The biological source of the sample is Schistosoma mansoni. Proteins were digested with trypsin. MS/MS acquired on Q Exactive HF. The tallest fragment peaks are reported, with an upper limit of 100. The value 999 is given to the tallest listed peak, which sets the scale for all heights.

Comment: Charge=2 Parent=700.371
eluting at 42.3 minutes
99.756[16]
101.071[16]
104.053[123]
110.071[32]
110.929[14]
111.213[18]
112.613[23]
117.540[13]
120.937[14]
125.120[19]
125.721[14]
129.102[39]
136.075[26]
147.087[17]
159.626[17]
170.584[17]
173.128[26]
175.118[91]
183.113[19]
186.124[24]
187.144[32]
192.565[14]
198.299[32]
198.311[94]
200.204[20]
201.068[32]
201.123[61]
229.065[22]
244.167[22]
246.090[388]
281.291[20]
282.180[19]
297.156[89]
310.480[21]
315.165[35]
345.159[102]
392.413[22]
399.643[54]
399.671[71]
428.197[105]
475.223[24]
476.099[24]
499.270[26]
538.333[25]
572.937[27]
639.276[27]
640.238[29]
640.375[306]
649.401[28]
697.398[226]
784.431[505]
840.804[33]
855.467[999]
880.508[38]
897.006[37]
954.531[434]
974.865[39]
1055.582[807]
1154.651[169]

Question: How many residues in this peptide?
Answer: It contains 14 residues.

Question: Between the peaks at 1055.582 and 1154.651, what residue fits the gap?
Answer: A difference of 99.069 is observed; it matches valine (V), residue mass 99.068.

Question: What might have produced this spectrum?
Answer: MNVTVASGPGPTIR (0.99)

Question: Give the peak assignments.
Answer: 175.118 [y1], 640.375 [y6], 697.398 [y7], 784.431 [y8], 855.467 [y9], 954.531 [y10], 1055.582 [y11], 1154.651 [y12], 246.090 [b2], 345.159 [b3], 229.065 [b2-NH3], 428.197 [b4-H2O], 173.128 [internal VT-CO], 183.113 [internal VT-H2O], 201.123 [internal VT], 297.156 [internal NVT-H2O], 315.165 [internal NVT], 104.053 [immonium M]

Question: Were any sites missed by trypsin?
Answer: No missed cleavages.

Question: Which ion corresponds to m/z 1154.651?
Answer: Assignment for m/z 1154.651: y12, i.e. the last 12 residues (VTVASGPGPTIR), charge 1+.